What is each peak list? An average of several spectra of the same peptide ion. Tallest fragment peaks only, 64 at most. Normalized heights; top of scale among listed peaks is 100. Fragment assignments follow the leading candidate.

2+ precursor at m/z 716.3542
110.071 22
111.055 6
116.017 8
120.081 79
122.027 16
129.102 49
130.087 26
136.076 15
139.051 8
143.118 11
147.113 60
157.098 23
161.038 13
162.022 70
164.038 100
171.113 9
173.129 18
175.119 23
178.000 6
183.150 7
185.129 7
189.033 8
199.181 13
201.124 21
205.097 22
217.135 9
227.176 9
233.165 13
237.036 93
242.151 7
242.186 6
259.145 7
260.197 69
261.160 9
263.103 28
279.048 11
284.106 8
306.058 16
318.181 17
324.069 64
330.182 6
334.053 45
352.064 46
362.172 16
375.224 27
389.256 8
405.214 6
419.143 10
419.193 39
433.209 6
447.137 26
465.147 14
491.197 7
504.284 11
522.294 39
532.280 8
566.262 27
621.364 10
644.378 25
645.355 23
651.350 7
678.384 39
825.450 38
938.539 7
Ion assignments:
147.11 → y1 +K
260.20 → y2 +I
375.22 → y3 +D
522.29 → y4 +F
621.36 → y5 +V
678.38 → y6 +G
825.45 → y7 +F
938.54 → y8 +I
129.10 → y1-18
130.09 → y1-17
242.19 → y2-18
504.28 → y4-18
318.18 → internal IFG
362.17 → internal VFD
405.21 → internal SIFG
419.19 → internal GVFD
120.08 → imm(F)
Plausible peptides: {"VM[+15.9949]C[+57.0215]SIFGVFDIK": "99%"}
Bonds covered: 8 of 11
Order not fixed by the main ion series: V1-S4

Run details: Taxon: Escherichia coli. Fragment ions were generated by HCD.